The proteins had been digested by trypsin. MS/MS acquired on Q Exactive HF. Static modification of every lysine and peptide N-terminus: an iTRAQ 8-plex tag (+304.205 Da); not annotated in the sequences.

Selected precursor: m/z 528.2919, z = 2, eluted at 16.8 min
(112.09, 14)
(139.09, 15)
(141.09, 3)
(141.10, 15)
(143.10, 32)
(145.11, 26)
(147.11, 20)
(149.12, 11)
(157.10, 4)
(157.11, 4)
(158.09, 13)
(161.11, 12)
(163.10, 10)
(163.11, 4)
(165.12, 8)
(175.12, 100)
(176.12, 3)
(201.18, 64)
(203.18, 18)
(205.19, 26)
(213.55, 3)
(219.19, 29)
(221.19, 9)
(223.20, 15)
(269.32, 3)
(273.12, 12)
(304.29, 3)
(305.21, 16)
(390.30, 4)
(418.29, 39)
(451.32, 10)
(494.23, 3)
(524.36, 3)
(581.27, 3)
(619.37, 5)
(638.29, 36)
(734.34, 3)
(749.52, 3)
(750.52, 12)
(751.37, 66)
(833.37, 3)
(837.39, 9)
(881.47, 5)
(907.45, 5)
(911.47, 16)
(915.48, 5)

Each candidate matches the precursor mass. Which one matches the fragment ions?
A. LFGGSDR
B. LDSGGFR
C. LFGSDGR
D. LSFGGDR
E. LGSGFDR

E - LGSGFDR. The b and y ions that match come to 4 for A, 4 for B, 4 for C, 4 for D and 7 for E.

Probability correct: 98%
Fragment ions: 175.12 (y1); 418.29 (b1); 638.29 (y6); 112.09 (R-NH3 immonium); 158.09 (y1-NH3); 273.12 (y2-NH3); 619.37 (b4); 881.47 (b6); 157.11 (y1-H2O); 390.30 (a1); 581.27 (y5); 494.23 (y4); 176.12 (y1 iso1)